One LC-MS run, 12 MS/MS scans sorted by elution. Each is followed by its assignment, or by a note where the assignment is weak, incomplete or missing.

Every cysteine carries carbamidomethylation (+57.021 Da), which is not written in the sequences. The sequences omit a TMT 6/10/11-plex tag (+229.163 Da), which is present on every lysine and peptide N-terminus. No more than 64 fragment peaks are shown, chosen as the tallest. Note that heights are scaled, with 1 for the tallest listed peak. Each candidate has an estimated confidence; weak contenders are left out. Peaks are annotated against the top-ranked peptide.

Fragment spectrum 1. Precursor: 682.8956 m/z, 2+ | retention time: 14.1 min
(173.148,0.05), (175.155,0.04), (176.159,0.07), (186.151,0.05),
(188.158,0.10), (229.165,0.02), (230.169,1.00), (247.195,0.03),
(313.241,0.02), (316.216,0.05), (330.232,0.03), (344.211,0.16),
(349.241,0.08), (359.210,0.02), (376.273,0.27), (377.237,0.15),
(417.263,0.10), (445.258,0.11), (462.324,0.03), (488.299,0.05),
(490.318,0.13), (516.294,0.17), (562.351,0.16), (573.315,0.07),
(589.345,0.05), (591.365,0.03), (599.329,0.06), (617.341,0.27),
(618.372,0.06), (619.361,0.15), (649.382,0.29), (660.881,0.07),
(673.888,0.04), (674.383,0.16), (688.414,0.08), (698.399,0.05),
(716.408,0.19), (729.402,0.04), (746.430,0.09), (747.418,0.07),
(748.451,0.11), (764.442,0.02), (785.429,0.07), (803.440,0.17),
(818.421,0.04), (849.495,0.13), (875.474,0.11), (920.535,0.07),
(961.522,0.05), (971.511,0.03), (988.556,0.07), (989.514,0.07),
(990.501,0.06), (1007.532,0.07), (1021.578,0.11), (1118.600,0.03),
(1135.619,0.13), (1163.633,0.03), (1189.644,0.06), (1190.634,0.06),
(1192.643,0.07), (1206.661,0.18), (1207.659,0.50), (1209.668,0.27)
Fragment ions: whole tag (230.169), y3 (649.382), y1 (376.273), b4 (617.341), b5 (716.408), b3 (516.294), b6 (803.440), y2 (562.351), b1 (344.211), p-NH3++ (674.383), y5 (849.495), b2 (445.258), y4 (748.451), y7 (1021.578), a2 (417.263), a5 (688.414), y6 (920.535), b6-H2O (785.429), b7 (989.514), b4-H2O (599.329), b5-H2O (698.399), a1 (316.216), a3 (488.299), a7 (961.522), a4 (589.345), p-H2O++ (673.888), b7-H2O (971.511)
Best hit: NTATVSWK (secure, 99%)
Mods: only the fixed ones | Calculated monoisotopic mass: 1363.7865 Da | Precursor mass error: -7.2 ppm | Backbone bonds with an ion: 7 of 7

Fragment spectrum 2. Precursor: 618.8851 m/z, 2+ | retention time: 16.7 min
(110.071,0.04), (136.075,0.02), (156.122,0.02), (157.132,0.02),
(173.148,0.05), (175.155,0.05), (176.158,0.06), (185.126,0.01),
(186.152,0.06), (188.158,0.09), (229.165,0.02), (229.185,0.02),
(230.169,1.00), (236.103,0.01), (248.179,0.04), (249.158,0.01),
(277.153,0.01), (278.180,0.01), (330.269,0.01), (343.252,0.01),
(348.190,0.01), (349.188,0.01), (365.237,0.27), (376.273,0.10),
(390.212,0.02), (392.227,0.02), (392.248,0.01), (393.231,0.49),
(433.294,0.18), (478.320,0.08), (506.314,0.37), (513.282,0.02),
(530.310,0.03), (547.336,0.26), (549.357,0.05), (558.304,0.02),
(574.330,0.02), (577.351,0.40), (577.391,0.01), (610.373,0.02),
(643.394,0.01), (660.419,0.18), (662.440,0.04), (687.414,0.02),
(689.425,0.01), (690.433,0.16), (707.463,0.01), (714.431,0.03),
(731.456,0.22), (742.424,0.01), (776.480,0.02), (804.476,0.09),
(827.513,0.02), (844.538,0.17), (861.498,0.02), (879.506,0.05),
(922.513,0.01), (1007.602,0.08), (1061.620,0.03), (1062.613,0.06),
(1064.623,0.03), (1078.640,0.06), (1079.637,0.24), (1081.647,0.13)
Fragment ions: whole tag (230.169), b1 (393.231), b3 (577.351), b2 (506.314), a1 (365.237), y3 (547.336), y5 (731.456), y4 (660.419), y2 (433.294), y6 (844.538), b4 (690.433), y1 (376.273), b5 (804.476), a2 (478.320), a3 (549.357), a4 (662.440), y3-NH3 (530.310), y5-NH3 (714.431), immonium Y (136.075), b6 (861.498), a5 (776.480), p-NH3++ (610.373), y6-NH3 (827.513), internal-LA-CO (157.132), internal-LA (185.126), y4-NH3 (643.394)
Best hit: YLALNGK (secure, 99%)
Mods: only the fixed ones | Calculated monoisotopic mass: 1235.7644 Da | Precursor mass error: -7.0 ppm | Backbone bonds with an ion: 6 of 6

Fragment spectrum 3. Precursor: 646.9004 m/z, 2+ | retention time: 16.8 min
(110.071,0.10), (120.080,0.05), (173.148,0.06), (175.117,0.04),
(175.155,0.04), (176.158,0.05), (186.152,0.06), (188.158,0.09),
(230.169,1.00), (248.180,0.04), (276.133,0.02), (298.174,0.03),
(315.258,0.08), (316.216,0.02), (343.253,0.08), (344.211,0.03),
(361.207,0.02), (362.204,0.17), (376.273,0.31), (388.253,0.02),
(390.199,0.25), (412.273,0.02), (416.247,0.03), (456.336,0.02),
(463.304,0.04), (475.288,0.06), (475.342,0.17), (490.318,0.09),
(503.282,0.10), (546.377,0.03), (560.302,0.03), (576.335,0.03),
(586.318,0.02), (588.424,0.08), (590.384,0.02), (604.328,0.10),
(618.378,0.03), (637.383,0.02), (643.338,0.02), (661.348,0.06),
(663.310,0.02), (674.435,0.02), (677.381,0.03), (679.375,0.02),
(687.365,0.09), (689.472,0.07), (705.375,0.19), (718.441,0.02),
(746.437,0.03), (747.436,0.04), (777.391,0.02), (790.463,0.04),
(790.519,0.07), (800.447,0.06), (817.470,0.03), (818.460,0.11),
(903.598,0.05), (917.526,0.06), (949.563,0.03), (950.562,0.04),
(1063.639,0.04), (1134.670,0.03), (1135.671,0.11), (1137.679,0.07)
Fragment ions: whole tag (230.169), y1 (376.273), b1 (390.199), b4 (705.375), y2 (475.342), a1 (362.204), b5 (818.460), b3 (604.328), b2 (503.282), b4-H2O (687.365), y3 (588.424), y5 (790.519), y4 (689.472), a2 (475.288), b6 (917.526), b5-H2O (800.447), y6 (903.598), a5 (790.463), a4 (677.381), a3 (576.335), b3-H2O (586.318)
Best hit: CLTTIVK (secure, 99%)
Mods: only the fixed ones | Calculated monoisotopic mass: 1291.7939 Da | Precursor mass error: -5.9 ppm | Backbone bonds with an ion: 6 of 6

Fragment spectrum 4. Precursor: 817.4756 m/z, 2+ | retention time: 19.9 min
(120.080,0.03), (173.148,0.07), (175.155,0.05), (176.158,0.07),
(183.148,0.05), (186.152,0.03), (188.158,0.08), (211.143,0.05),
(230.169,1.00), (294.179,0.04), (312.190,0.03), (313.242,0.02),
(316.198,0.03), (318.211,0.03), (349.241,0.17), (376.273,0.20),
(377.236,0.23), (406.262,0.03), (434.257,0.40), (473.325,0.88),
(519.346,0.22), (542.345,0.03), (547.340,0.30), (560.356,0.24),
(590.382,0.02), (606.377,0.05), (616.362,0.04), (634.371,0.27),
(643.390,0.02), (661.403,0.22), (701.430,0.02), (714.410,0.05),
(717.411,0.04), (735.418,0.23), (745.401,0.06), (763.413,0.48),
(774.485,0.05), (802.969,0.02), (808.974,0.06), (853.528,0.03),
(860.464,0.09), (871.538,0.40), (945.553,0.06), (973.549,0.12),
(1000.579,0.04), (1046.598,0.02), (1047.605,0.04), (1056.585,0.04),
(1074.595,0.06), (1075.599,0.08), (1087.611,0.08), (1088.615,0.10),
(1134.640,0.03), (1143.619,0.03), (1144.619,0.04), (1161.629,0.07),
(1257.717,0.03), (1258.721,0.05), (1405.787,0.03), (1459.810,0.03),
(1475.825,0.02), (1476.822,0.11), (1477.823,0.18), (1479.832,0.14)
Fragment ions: whole tag (230.169), y2 (473.325), b5 (763.413), y6 (871.538), b2 (434.257), b3 (547.340), b4 (634.371), y3 (560.356), a5 (735.418), b1 (377.236), y4 (661.403), a3 (519.346), y1 (376.273), a1 (349.241), b7 (973.549), y8 M+1 (1088.615), b6 (860.464), y8 (1087.611), b9 (1161.629), a7 (945.553), b5-H2O (745.401), b8 (1074.595), internal-PL-CO (183.148), y10 M+1 (1258.721), y5 (774.485), internal-PL (211.143), a4 (606.377), internal-PLT-H2O (294.179), b4-H2O (616.362), b8-H2O (1056.585), b9-H2O M+1 (1144.619), y7 (1000.579), y6-H2O (853.528), b9-H2O (1143.619), immonium F (120.080), y10 (1257.717), a2 (406.262), internal-PLT (312.190), y3-H2O (542.345), y4-H2O (643.390), a8 (1046.598)
Best hit: FGISEPLTSPK (secure, 99%)
Mods: only the fixed ones | Calculated monoisotopic mass: 1632.9493 Da | Precursor mass error: -7.7 ppm | Backbone bonds with an ion: 10 of 10

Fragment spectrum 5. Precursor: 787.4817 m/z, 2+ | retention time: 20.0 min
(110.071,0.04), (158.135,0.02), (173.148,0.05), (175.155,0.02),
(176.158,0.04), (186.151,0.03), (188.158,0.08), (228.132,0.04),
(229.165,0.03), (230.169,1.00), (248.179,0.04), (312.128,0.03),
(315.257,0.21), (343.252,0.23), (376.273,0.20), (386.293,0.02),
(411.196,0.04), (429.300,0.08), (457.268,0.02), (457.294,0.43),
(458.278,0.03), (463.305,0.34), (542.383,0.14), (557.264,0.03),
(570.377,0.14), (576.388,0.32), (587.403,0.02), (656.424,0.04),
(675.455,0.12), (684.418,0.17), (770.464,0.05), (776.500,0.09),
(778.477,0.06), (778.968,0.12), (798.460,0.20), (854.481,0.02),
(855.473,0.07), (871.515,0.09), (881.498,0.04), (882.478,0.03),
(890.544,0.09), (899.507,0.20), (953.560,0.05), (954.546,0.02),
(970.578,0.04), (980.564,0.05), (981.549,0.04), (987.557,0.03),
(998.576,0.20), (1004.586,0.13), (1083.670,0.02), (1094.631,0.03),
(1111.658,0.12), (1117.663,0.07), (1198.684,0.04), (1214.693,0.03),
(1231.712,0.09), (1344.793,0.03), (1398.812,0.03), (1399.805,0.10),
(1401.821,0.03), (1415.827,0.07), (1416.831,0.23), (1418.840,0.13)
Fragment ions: whole tag (230.169), b2 (457.294), y2 (463.305), y3 (576.388), b1 (343.252), a1 (315.257), b7 (998.576), b6 (899.507), y1 (376.273), b5 (798.460), b4 (684.418), b3 (570.377), a3 (542.383), y7 (1004.586), p-NH3++ (778.968), y4 (675.455), b8 (1111.658), y5 (776.500), y9 (1231.712), y6 (890.544), a6 (871.515), a2 (429.300), y8 (1117.663), p-H2O++ (778.477), b7-H2O (980.564), a5 (770.464), b7-NH3 (981.549), b6-H2O (881.498), internal-NL (228.132), b9 (1198.684), a4 (656.424), a7 (970.578), b8-NH3 (1094.631), y7-NH3 (987.557), y9-NH3 (1214.693), b6-NH3 (882.478), a8 (1083.670)
Best hit: LNLNNTVLSK (secure, 99%)
Mods: only the fixed ones | Calculated monoisotopic mass: 1572.9605 Da | Precursor mass error: -7.4 ppm | Backbone bonds with an ion: 9 of 9

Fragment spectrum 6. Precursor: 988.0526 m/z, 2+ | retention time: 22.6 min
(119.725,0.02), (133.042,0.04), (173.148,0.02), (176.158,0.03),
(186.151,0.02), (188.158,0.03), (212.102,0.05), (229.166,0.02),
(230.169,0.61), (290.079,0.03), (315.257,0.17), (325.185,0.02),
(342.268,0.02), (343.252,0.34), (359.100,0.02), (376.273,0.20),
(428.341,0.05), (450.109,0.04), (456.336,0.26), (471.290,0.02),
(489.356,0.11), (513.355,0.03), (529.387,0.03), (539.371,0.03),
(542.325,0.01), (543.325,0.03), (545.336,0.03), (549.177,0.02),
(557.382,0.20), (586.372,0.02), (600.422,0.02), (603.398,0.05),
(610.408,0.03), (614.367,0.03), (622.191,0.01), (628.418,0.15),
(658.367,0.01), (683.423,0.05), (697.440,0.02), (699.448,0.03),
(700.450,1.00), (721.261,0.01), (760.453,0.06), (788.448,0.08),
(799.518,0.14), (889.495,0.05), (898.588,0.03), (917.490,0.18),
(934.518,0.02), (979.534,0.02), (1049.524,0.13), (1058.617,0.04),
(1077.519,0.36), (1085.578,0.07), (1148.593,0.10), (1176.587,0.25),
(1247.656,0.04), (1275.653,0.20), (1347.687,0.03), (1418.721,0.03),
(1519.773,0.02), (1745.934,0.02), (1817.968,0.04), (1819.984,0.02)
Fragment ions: y4 (700.450), whole tag (230.169), b7 (1077.519), b1 (343.252), b2 (456.336), b8 (1176.587), b3 (557.382), y1 (376.273), b9 (1275.653), b6 (917.490), a1 (315.257), b4 (628.418), y5 (799.518), a7 (1049.524), y2 (489.356), a8 (1148.593), b5 (788.448), a5 (760.453), internal-PN (212.102), a2 (428.341), y3 (603.398), a6 (889.495), y4-NH3 (683.423), internal-CEC (450.109), y7 (1058.617), a9 (1247.656), immonium C(cam) (133.042), y6 (898.588), internal-CE (290.079), b4-H2O (610.408), b3-H2O (539.371), y9 (1347.687), a3 (529.387), y10 (1418.721), y11 (1519.773), y3-NH3 (586.372), internal-CECV (549.177), a4 (600.422), internal-PNL (325.185), p-NH3++ (979.534)
Best hit: LLTACECVVPNLK (secure, 99%)
Mods: only the fixed ones | Calculated monoisotopic mass: 1974.1048 Da | Precursor mass error: -7.2 ppm | Backbone bonds with an ion: 12 of 12

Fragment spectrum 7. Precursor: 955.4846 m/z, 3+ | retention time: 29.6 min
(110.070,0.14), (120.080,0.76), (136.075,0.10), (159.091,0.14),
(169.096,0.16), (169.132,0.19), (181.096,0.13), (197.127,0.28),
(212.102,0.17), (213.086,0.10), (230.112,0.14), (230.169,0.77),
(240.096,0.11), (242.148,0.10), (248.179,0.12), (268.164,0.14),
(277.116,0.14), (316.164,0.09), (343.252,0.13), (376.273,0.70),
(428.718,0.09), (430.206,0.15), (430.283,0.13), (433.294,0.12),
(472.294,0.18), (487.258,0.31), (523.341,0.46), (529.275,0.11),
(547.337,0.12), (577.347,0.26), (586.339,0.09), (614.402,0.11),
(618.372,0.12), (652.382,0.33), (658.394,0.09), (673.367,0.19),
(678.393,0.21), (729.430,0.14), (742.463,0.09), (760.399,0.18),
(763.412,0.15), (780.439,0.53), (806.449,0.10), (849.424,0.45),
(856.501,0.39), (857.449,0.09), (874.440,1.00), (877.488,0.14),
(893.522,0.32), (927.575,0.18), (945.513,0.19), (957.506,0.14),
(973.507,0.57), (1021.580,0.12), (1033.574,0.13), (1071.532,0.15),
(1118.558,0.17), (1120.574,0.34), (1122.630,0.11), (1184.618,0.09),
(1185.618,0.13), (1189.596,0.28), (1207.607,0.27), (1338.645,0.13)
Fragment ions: b7 (874.440), whole tag (230.169), immonium F (120.080), y1 (376.273), b8 (973.507), y4 (780.439), y2 (523.341), b9 (1120.574), y3 (652.382), y5 (893.522), b10-H2O (1189.596), b10 (1207.607), b5 (673.367), a8 (945.513), b6 (760.399), b2 (472.294), internal-QT-H2O (212.102), y4-NH3 (763.412), internal-QT (230.112), internal-FE (277.116), b11 (1338.645), b1 (343.252), y6 (1021.580), y7 (1122.630), internal-QI (242.148), b4 (586.339)
Best hit: LEGGSSNVFSMFEQTQIQEFK (uncertain, 50%) or IEGGSSNVFSMFEQTQIQEFK (uncertain, 50%)

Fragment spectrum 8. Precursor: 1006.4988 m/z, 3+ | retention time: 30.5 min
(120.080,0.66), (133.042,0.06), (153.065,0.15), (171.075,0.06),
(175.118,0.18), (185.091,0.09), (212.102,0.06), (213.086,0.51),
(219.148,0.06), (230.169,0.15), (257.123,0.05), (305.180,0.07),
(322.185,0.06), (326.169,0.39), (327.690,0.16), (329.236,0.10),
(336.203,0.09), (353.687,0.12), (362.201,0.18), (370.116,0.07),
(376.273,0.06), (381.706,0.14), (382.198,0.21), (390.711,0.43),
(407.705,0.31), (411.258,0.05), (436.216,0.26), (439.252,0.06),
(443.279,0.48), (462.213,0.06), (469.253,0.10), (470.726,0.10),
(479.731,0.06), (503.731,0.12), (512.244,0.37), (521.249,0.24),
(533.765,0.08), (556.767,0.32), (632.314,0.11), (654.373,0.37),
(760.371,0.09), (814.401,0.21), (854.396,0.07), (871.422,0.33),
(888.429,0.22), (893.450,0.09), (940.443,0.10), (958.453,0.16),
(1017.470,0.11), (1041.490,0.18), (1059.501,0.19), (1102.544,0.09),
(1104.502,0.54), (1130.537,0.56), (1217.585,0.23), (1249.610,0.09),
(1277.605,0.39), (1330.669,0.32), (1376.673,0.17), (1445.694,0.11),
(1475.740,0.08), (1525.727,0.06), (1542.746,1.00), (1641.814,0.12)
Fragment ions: y12 (1542.746), immonium F (120.080), b9 (1130.537), y8 (1104.502), internal-PD (213.086), b2 (443.279), internal-PDL (326.169), b10 (1277.605), b4 (654.373), b6 (871.422), y10 (1330.669), y9 (1217.585), y6 (888.429), b5 (814.401), b8 (1059.501), y1 (175.118), b8-H2O (1041.490), b11 (1376.673), b7 (958.453), whole tag (230.169), y13 (1641.814), y11 (1445.694), y4 (632.314), y7 (1017.470), b7-H2O (940.443), b1 (329.236), y3 (469.253), y19++ (1102.544), a10 (1249.610), y5 (760.371), internal-PD-CO (185.091), b12 (1475.740), b6-NH3 (854.396), y2 (322.185), internal-PDLI (439.252), internal-NP (212.102), y12-NH3 (1525.727), immonium C(cam) (133.042), internal-QQ (257.123)
Best hit: VNPNCGSTAFVVPDLISEQQYFFR (secure, 99%)
Mods: only the fixed ones | Calculated monoisotopic mass: 3016.4956 Da | Precursor mass error: -7.0 ppm | Backbone bonds with an ion: 22 of 23

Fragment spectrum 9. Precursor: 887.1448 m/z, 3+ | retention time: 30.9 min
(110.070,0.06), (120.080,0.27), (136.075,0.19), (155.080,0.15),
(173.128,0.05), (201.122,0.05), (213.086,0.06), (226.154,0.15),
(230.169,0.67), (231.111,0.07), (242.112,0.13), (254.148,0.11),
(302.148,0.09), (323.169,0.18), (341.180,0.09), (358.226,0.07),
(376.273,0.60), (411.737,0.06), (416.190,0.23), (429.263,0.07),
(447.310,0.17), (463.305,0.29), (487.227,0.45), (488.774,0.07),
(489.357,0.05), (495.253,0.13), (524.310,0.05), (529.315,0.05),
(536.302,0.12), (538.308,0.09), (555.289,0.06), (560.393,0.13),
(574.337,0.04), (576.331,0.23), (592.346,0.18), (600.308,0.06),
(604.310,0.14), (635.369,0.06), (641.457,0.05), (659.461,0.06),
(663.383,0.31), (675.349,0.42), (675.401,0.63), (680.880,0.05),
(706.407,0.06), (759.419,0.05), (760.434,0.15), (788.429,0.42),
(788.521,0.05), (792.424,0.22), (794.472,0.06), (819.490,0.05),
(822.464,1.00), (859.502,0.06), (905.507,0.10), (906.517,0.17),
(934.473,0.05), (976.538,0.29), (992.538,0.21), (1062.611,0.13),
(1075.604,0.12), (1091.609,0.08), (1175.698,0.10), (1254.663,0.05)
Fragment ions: b5 (822.464), whole tag (230.169), b4 (675.401), y1 (376.273), y4 (663.383), b7 (976.538), y2 (463.305), immonium F (120.080), b3 (576.331), y5 (792.424), y7 (992.538), immonium Y (136.075), y3 (592.346), internal-PG (155.080), b8 (1075.604), internal-PGV (254.148), y6 (905.507), internal-PGVS (341.180), internal-FPG (302.148), y8 (1091.609), b1 (358.226), b2 (429.263), a5 (794.472), y9 (1254.663), internal-SL (201.122), internal-SL-CO (173.128), y3-H2O (574.337)
Best hit: QAFVFPGVSATAYVSLEAESK (secure, 99%)
Mods: only the fixed ones | Calculated monoisotopic mass: 2658.4311 Da | Precursor mass error: -6.9 ppm | Backbone bonds with an ion: 16 of 20

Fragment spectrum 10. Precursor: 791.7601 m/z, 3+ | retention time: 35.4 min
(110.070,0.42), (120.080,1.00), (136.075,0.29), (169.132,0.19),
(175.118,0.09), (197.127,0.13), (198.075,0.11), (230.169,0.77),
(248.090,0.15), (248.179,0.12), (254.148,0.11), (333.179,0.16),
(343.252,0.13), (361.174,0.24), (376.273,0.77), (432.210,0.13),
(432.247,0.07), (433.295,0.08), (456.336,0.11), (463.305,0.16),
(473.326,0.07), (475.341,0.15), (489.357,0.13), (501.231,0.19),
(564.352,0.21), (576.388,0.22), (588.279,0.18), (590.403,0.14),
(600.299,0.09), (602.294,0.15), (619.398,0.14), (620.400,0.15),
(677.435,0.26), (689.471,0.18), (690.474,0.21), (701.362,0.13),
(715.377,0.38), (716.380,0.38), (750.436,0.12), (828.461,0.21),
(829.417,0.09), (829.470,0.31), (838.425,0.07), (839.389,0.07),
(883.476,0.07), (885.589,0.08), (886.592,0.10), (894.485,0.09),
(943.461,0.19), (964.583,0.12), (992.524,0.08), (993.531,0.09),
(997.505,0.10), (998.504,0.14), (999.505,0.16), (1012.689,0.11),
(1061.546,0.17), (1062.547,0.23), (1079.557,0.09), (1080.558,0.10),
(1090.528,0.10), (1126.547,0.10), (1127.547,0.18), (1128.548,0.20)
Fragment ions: immonium F (120.080), y1 (376.273), whole tag (230.169), immonium H (110.070), b6 (943.461), b3 (588.279), b15++ (999.505), y3 (590.403), y2 (489.357), b4 (701.362), b7 (1090.528), b5 (829.417)
Best hit: NDEIQNFIDTLNHTLK (secure, 99%)
Mods: only the fixed ones | Calculated monoisotopic mass: 2372.2742 Da | Precursor mass error: -6.6 ppm | Backbone bonds with an ion: 8 of 15

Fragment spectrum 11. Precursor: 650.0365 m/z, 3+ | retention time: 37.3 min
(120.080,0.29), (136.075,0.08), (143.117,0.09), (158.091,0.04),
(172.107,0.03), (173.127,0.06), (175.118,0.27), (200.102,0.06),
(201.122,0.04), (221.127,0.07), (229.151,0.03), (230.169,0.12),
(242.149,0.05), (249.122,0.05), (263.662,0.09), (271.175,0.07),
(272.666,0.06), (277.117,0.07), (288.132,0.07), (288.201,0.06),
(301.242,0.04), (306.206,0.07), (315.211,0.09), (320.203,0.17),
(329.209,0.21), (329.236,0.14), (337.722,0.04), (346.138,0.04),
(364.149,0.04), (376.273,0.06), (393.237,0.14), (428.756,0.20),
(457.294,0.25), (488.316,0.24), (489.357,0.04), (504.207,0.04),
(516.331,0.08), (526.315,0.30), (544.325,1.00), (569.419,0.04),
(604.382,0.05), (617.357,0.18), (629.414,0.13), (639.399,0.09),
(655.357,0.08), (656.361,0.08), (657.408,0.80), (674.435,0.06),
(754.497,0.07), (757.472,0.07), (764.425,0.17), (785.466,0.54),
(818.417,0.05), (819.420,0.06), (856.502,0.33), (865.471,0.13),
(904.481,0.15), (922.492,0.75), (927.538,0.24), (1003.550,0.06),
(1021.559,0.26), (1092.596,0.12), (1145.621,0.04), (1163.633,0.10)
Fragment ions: b3 (544.325), b4 (657.408), y8 (922.492), b5 (785.466), b6 (856.502), b3-H2O (526.315), immonium F (120.080), y1 (175.118), y9 (1021.559), b2 (457.294), b7 (927.538), y4 (488.316), y5 (617.357), y6 (764.425), y8-H2O (904.481), b1 (329.236), y7 (865.471), a4 (629.414), whole tag (230.169), y10 (1092.596), y11 (1163.633), b4-H2O (639.399), a3 (516.331), y2-NH3 (271.175), internal-TF-CO (221.127), internal-FE (277.117), a5 (757.472), internal-QA (200.102), y9-H2O (1003.550), y2 (288.201), internal-SL-CO (173.127), internal-LQ (242.149), internal-TF (249.122), internal-SL (201.122), y11-H2O (1145.621), a1 (301.242), y1-NH3 (158.091), internal-FES (364.149), internal-FES-H2O (346.138), internal-QA-CO (172.107)
Best hit: VQSLQAAVGTFESILR (secure, 99%)
Mods: only the fixed ones | Calculated monoisotopic mass: 1947.0992 Da | Precursor mass error: -5.9 ppm | Backbone bonds with an ion: 14 of 15

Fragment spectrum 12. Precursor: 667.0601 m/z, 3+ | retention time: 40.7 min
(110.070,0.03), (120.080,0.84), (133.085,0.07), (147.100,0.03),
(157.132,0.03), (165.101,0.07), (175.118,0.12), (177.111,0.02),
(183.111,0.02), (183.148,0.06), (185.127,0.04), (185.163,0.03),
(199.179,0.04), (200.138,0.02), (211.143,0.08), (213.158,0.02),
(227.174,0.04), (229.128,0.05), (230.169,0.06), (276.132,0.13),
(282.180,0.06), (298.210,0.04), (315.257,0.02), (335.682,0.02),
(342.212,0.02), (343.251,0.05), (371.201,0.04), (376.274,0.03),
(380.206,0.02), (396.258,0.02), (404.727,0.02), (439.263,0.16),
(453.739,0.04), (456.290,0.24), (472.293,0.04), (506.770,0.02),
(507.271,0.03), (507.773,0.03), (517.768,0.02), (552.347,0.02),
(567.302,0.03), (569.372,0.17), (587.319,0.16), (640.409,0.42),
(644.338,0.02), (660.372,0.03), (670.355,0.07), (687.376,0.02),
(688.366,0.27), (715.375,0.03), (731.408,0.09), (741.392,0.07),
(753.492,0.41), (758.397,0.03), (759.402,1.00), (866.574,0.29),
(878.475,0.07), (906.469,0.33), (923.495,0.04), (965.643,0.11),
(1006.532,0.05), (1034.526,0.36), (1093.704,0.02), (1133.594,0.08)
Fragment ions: b5 (759.402), immonium F (120.080), y6 (640.409), y7 (753.492), b7 (1034.526), b6 (906.469), y8 (866.574), b4 (688.366), y4 (456.290), y5 (569.372), b3 (587.319), y4-NH3 (439.263), internal-FQ (276.132), y1 (175.118), y9 (965.643), a5 (731.408), internal-LP (211.143), b8 (1133.594), b5-H2O (741.392), b4-H2O (670.355), a6 (878.475), internal-LP-CO (183.148), internal-ALP (282.180), whole tag (230.169), a7 (1006.532), y2-NH3 (229.128), b1 (343.251), internal-LLA (298.210), b2 (472.293), internal-LL (227.174), internal-LA (185.127), internal-LL-CO (199.179), internal-LA-CO (157.132), a4 (660.372), internal-VL-CO (185.163), y10 (1093.704), internal-VL (213.158), y3-NH3 (342.212), y5-NH3 (552.347), a1 (315.257)
Best hit: LEDTAFQVLLALPLAR (secure, 99%)
Mods: only the fixed ones | Calculated monoisotopic mass: 1998.1717 Da | Precursor mass error: -6.6 ppm | Backbone bonds with an ion: 13 of 15

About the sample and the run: Protein cleavage by trypsin. Fragmentation type: HCD.